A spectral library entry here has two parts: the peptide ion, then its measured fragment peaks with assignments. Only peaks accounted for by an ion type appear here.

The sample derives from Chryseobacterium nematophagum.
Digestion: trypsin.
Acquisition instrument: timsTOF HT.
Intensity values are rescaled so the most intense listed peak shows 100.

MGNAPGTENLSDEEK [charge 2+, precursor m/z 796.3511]
303.112 13 b3
346.153 8 a4
374.148 14 b4
520.230 3 y4
607.258 7 y5
787.338 6 prec-H2O(2+)
834.386 3 y7
963.422 5 y8
1103.473 2 y10-H2O
1121.492 10 y10
1200.530 5 y11-H2O
1218.549 100 y11
1289.589 15 y12
1403.630 5 y13
P(correct): 0.99